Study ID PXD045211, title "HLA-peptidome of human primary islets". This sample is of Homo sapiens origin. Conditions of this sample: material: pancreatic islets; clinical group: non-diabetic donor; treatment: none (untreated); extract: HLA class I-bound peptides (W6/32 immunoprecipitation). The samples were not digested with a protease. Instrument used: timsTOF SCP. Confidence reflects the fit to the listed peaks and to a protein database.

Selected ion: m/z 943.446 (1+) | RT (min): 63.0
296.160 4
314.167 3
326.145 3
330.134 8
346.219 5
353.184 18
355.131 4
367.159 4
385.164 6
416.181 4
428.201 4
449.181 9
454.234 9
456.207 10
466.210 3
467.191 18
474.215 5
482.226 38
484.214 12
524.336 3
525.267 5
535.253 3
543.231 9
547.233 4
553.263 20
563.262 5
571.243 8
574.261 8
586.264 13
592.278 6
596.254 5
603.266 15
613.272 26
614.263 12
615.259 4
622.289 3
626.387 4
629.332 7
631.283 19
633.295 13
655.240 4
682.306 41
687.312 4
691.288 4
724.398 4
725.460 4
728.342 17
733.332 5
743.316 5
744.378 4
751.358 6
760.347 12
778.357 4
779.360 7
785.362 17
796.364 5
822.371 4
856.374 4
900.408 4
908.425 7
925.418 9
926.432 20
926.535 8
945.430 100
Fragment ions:
- 574.261: y4
- 728.342: y6
- 785.362: y7
- 484.214: b6
- 631.283: b7
- 778.357: b8
- 466.210: b6-H2O
- 467.191: b6-NH3
- 613.272: b7-H2O
- 614.263: b7-NH3
- 760.347: b8-H2O
- 925.418: precursor-H2O
- 326.145: internal-GPGN
- 563.262: internal-PGNFF
- 615.259: b7-NH3 isotope
Top hit: ASGPGNFFF
Posterior probability: 99%
Theoretical neutral mass: 942.4236 Da
Bond coverage: 6 of 8
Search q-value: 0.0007
Protein: DnaJ homolog subfamily C member 7 (DNAJC7, Q99615)
Species: Homo sapiens
Residues whose order the peaks leave open: A1-S2, P4-G5